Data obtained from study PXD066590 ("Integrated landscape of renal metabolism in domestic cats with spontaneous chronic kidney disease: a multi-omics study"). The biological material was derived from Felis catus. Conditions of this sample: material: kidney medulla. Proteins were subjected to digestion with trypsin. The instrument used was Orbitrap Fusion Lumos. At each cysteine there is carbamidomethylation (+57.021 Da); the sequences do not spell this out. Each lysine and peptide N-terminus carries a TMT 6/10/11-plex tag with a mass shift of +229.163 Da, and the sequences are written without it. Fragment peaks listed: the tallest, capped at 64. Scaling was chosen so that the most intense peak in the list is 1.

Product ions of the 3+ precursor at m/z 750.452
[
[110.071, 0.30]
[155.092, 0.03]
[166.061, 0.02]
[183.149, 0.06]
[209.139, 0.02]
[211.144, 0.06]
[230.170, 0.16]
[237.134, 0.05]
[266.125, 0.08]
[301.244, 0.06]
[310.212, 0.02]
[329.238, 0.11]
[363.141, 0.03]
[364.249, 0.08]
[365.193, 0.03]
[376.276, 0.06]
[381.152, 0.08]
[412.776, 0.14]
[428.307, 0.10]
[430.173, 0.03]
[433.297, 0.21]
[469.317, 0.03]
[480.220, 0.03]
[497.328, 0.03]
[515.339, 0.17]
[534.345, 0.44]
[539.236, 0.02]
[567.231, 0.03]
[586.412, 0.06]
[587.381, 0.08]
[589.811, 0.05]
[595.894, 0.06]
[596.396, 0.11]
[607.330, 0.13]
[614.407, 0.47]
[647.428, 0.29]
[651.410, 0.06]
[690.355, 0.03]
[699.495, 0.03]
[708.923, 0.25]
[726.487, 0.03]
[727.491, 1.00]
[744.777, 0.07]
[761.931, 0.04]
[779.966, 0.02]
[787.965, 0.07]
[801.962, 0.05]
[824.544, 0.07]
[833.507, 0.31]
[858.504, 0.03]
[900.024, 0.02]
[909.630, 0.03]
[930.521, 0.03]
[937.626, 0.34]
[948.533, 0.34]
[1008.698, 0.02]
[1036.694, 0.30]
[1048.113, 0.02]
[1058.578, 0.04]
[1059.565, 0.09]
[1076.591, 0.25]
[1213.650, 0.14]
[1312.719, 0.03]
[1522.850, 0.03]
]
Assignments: 376.276 (y1 +K); 433.297 (y2 +G); 534.345 (y3 +T); 647.428 (y4 +L); 833.507 (y5 +W); 948.533 (y6 +D); 1076.591 (y7 +Q); 1213.650 (y8 +H); 607.330 (y8++); 1312.719 (y9 +V); 1522.850 (y11 +PI); 761.931 (y11++); 329.238 (b1 +V); 428.307 (b2 +V); 515.339 (b3 +S); 614.407 (b4 +V); 727.491 (b5 +L); 824.544 (b6 +P); 937.626 (b7 +I); 1036.694 (b8 +V); 587.381 (b9++ +H); 651.410 (b10++ +Q); 708.923 (b11++ +D); 801.962 (b12++ +W); 858.504 (b13++ +L); 930.521 (y6-H2O); 1058.578 (y7-H2O); 1059.565 (y7-NH3); 497.328 (b3-H2O); 596.396 (b4-H2O); 900.024 (b14-H2O++); 301.244 (a1); 586.412 (a4); 699.495 (a5); 909.630 (a7); 1008.698 (a8); 744.777 (parent-NH3+++); 183.149 (int(LP-CO)); 209.139 (int(VH-CO)); 211.144 (int(LP)); 237.134 (int(VH)); 266.125 (int(HQ)); 310.212 (int(VLP)); 365.193 (int(VHQ)); 381.152 (int(HQD)); 430.173 (int(QDW)); 480.220 (int(VHQD)); 567.231 (int(HQDW)); 690.355 (int(PIVHQD)); 110.071 (imm(H)); 230.170 (intact tag)
Plausible peptides:
1. VVSVLPIVHQDWLTGK	0.99
Mods: only the fixed ones | Chemical formula: C100[13C]8H175N23[15N]2O26 | Calculated mass: 2248.3349 Da | Explained intensity: 92% | Backbone bonds with an ion: 15 of 15 | Measured neutral mass: 2248.334 Da | Order not shown by the fragments: none